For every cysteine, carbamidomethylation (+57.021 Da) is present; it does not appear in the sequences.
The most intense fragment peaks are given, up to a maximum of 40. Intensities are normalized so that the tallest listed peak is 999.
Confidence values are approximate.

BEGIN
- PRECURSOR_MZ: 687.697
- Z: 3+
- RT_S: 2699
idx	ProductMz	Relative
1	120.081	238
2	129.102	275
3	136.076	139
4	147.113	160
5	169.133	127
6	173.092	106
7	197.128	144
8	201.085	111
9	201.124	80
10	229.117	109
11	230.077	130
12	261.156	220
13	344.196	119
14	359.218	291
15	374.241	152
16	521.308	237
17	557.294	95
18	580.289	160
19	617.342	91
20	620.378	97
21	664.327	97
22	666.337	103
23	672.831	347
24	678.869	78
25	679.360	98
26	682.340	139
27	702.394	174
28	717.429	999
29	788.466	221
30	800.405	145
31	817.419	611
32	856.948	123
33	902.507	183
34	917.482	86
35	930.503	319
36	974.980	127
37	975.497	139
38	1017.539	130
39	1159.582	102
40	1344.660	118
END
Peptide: AEVRVFDINDNAPVFLNK (99%)
Modified residues: none | Theoretical neutral mass: 2060.0691 Da | Cleavages seen: 13 of 17 | Order taken from the database: A1-E2, V3-F6
Labelled peaks: 147.113 [y1 +K], 261.156 [y2 +N], 374.241 [y3 +L], 521.308 [y4 +F], 620.378 [y5 +V], 717.429 [y6 +P], 359.218 [y6^2], 788.466 [y7 +A], 902.507 [y8 +N], 1017.539 [y9 +D], 201.085 [b2 +AE], 702.394 [b6], 817.419 [b7 +D], 930.503 [b8 +I], 1159.582 [b10 +ND], 580.289 [b10^2], 1344.660 [b12 +NA], 672.831 [b12^2], 129.102 [y1-H2O], 557.294 [y10-H2O^2], 173.092 [a2], 169.133 [int PV-CO], 197.128 [int PV], 201.124 [int EV-CO], 229.117 [int EV], 230.077 [int ND], 344.196 [int PVF], 120.081 [immonium F]

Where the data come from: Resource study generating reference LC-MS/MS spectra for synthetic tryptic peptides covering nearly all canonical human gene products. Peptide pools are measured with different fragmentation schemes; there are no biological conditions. Sample details: run type: standard. Dissociation method: HCD. Sample: chemically synthesised peptides.